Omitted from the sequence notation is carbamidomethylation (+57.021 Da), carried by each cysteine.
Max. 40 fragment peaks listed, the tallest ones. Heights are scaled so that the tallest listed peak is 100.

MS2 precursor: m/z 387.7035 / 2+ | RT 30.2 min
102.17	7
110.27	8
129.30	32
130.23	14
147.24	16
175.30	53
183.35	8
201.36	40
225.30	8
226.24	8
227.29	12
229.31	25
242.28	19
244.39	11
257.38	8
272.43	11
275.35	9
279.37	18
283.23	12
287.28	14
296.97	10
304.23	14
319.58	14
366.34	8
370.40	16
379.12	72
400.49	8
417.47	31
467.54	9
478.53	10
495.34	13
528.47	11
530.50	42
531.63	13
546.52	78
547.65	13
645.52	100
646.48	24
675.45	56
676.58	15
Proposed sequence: QDLSSPK (65%)
Explained peaks:
parent-H2O(2+)	379.12
y1-H2O	129.30
y1	147.24
b2-NH3 or y2-NH3	227.29
y2 or b2	244.39
y4-H2O	400.49

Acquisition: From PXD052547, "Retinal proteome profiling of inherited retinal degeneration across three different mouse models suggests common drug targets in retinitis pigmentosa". The sample was taken from Mus musculus. Sample conditions: material: retina; genotype: RhoP23H/WT heterozygous; health: retinitis pigmentosa model (autosomal dominant). Digestion of the proteins employed trypsin. The fragmentation method was HCD, and the measurements were made on Orbitrap Fusion Lumos. The fragment scans are low resolution (about ±0.5 m/z).